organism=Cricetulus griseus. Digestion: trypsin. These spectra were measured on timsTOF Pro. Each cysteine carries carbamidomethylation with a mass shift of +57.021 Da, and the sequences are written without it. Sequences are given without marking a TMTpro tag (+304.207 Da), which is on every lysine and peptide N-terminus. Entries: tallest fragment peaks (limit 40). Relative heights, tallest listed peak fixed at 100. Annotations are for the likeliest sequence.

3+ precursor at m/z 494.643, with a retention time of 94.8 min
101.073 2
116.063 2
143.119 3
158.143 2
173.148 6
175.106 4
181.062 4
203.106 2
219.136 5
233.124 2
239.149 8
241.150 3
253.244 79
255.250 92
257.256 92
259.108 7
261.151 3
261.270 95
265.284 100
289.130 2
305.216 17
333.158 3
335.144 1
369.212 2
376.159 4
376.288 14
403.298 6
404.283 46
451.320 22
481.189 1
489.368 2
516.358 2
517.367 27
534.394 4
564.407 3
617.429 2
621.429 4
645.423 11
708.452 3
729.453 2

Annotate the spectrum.
y1 +K 451.32
y2 +L 564.41
y3 +G 621.43
y4 +S 708.45
b1 +V 404.28
b2 +L 517.37
b3 +Q 645.42
a1 376.29
a2 489.37
a3 617.43
cleaved tag 305.22

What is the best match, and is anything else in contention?
#1 VLQESGLK (confidence 0.99)

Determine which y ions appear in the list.
y1, y2, y3 and y4.

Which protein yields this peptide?
Flavin reductase (NADPH) (Blvrb, A0A9J7JXS9), residues 138 to 145 (other genes whose proteins hold it: 2).

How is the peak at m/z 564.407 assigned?
mz=564.407; ion=y2; description=the last 2 residues (LK), charge 1+